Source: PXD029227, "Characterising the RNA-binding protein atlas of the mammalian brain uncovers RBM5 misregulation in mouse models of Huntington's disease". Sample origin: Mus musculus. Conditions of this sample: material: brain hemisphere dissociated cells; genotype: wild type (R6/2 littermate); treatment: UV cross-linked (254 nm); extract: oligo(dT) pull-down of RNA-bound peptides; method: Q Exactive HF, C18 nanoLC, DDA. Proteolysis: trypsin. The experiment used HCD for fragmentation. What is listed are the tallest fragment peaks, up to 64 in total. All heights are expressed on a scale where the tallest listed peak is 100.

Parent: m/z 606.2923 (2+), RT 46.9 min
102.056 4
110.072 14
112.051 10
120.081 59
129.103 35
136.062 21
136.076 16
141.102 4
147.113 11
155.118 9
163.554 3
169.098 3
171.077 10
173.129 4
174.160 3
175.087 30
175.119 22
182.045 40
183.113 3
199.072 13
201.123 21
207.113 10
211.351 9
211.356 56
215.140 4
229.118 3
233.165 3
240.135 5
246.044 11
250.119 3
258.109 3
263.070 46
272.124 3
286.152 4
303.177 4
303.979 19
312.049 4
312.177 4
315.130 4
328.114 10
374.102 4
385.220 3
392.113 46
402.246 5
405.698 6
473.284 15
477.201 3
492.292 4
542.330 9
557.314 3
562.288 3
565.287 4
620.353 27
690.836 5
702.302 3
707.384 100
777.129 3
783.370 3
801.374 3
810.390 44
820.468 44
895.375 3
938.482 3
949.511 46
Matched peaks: 707.384 y6, 120.081 imm(F), 949.511 y8, 392.113 b3, 263.070 b2, 820.468 y7, 620.353 y5, 175.119 y1, 201.123 int LS, 473.284 y4, 199.072 b2-CH4SO, 328.114 b3-CH4SO, 402.246 y3, 374.102 b3-H2O, 286.152 y2-NH3, 303.177 y2, 173.129 int LS-CO, 102.056 imm(E), 477.201 int M[+15.9949]ELS, 385.220 y3-NH3, 183.113 int LS-H2O
Interpretation: DM[+15.9949]ELSFAVQR
Est. probability: 0.99
Other possibilities: -
PTMs: oxidation on M2; Chemical formula: C51H82N14O18S; Calculated mass: 1210.5652 Da; Precursor error: +4.0 ppm; Intensity explained: 52%; Backbone bonds with an ion: 8 of 9; Stretches of unproven order: D1-M2